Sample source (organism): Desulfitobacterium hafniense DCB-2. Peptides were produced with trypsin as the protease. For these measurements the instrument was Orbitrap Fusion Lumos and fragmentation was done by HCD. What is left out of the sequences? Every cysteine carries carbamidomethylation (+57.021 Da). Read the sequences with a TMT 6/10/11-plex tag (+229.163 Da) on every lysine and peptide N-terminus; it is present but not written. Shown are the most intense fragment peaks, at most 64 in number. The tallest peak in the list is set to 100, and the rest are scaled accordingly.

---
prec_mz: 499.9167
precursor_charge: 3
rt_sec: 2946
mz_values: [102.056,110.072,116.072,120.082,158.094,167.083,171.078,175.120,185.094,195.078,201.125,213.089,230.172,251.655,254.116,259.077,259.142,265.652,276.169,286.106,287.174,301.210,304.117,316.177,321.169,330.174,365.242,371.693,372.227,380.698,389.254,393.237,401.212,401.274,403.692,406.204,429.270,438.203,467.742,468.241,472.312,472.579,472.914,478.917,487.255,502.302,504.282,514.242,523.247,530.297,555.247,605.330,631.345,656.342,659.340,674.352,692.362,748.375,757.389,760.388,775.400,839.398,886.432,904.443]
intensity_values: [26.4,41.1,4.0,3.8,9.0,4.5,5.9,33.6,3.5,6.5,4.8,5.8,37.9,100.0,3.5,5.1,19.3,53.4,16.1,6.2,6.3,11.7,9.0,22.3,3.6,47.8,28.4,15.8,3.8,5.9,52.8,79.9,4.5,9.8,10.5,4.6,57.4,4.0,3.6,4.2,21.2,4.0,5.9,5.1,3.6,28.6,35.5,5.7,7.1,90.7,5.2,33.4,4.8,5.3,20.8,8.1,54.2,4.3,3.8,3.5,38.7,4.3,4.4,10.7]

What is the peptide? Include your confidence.
YHEM[+15.9949]STDITR (prob. 99%)

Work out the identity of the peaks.
| m/z | ion |
|---|---|
| 175.120 | y1 |
| 276.169 | y2 |
| 389.254 | y3 |
| 504.282 | y4 |
| 605.330 | y5 |
| 692.362 | y6 |
| 839.398 | y7 |
| 393.237 | b1 |
| 530.297 | b2 |
| 265.652 | b2²⁺ |
| 659.340 | b3 |
| 330.174 | b3²⁺ |
| 403.692 | b4²⁺ |
| 555.247 | b7²⁺ |
| 158.094 | y1-NH3 |
| 259.142 | y2-NH3 |
| 372.227 | y3-NH3 |
| 487.255 | y4-NH3 |
| 674.352 | y6-H2O |
| 775.400 | y7-CH4SO |
| 904.443 | y8-CH4SO |
| 321.169 | b3-H2O²⁺ |
| 438.203 | b5-H2O²⁺ |
| 365.242 | a1 |
| 502.302 | a2 |
| 631.345 | a3 |
| 286.106 | internal-STD-H2O |
| 304.117 | internal-STD |
| 102.056 | Imm-E |
| 110.072 | Imm-H |
| 230.172 | cleaved tag |

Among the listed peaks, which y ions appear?
y1, y2, y3, y4, y5, y6 and y7.

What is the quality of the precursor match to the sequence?
Compared with the calculated m/z (499.9117), the error amounts to +10.0 ppm.

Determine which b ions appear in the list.
b1, b2, b3, b4 and b7.

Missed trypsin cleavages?
No site was missed.